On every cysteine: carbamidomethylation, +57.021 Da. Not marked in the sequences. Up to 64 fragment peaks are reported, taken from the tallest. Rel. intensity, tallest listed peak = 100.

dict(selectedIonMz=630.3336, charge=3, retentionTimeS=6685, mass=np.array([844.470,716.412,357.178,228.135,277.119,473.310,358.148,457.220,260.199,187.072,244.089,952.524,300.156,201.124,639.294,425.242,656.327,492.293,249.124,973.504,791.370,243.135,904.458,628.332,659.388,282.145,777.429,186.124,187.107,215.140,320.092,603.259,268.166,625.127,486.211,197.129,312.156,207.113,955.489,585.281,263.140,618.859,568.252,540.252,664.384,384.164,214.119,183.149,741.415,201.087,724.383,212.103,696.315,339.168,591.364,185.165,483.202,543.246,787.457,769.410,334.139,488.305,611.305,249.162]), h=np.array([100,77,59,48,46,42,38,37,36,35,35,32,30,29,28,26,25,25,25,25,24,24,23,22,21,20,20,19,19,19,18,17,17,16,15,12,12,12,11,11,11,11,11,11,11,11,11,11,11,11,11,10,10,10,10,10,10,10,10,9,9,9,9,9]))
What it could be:
1) INELEGIFEGAGWNVIK 0.99
Calculated monoisotopic mass: 1887.9731 Da
Explained intensity: 44%
Bond coverage: 11 of 16
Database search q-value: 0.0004
Precursor neutral mass: 1887.979 Da
Peptide ends: one end was not made by the enzyme
Order not shown by the fragments: I1-N2, L4-G6, N14-V15, I16-K17
Interpreted peaks:
ion	m/z
y2	260.199
y4	473.310
y5	659.388
y6	716.412
y7	787.457
y8	844.470
y9	973.504
b2	228.135
b3	357.178
b6	656.327
b7	769.410
b3-H2O	339.168
b6-NH3	639.294
a6	628.332
a7	741.415
internal LEG-H2O	282.145
internal LEG	300.156
internal FEG	334.139
internal GWNV	457.220

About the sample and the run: Proteins were proteolysed with trypsin. Fragmentation by HCD; spectra measured on Q Exactive.